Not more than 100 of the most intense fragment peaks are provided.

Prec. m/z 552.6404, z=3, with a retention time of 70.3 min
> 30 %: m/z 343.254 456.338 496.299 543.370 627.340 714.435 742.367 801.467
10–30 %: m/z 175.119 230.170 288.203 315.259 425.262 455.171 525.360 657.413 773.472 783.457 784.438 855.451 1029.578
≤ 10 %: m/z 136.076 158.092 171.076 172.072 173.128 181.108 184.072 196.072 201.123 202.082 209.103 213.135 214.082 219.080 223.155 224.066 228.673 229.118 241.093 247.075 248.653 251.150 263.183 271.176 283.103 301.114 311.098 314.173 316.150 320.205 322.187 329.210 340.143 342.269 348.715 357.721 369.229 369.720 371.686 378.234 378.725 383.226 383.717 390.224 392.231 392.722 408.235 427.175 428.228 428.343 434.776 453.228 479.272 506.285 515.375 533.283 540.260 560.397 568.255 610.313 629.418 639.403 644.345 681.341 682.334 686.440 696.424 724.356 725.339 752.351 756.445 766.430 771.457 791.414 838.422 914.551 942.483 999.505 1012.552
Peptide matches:
#1 (tmt)-ILSNGSIDMAHLR 99%
Modifications: a TMT 6/10/11-plex tag on the N-terminus
Elemental formula: C68[13C]4H123N20[15N]O21S
Calculated mass: 1654.9028 Da
Precursor error: -2.0 ppm
Share of listed intensity explained: 87%
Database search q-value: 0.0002
From protein: Glycine cleavage system P protein (Gldc, Q9VH09)
Location: 646-658
Neutral mass: 1654.899 Da
Residues whose order the peaks leave open: none
Peak annotations: 158.092 is y1-NH3, 172.072 is int(NG), 173.128 is int(LS-CO), 175.119 is y1, 181.108 is int(AH-CO), 184.072 is int(SN-H2O), 201.123 is int(LS), 202.082 is int(SN), 209.103 is int(AH), 213.135 is y3(2+), 219.080 is int(DM-CO), 223.155 is int(HL-CO), 229.118 is int(ID), 230.170 is tag ion, 247.075 is int(DM), 248.653 is y4(2+), 251.150 is int(HL), 271.176 is y2-NH3, 288.203 is y2, 314.173 is y5(2+), 315.259 is a1, 316.150 is int(SID), 322.187 is int(AHL), 340.143 is int(MAH), 343.254 is b1, 371.686 is y6(2+), 408.235 is y3-NH3, 425.262 is y3, 428.228 is y7(2+), 428.343 is a2, 453.228 is int(MAHL), 455.171 is int(DMAH), 456.338 is b2, 479.272 is y4-NH3, 496.299 is y4, 515.375 is a3, 525.360 is b3-H2O, 543.370 is b3, 610.313 is y5-NH3, 627.340 is y5, 629.418 is a4, 639.403 is b4-H2O, 657.413 is b4, 686.440 is a5, 696.424 is b5-H2O, 714.435 is b5, 724.356 is y6-H2O, 725.339 is y6-NH3, 742.367 is y6, 773.472 is a6, 783.457 is b6-H2O, 784.438 is b6-NH3, 801.467 is b6, 838.422 is y7-NH3, 855.451 is y7, 914.551 is b7, 942.483 is y8, 999.505 is y9, 1012.552 is b8-NH3, 1029.578 is b8

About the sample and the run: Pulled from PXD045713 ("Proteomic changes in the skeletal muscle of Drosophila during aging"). Sample from Drosophila melanogaster. The sample: run type: fraction series; strain: w1118; material: thorax (skeletal muscle), male; mixed conditions: age 1 week and 8 weeks; fraction: 2. Protease used: trypsin. Note that the data were acquired on Orbitrap Fusion with HCD fragmentation.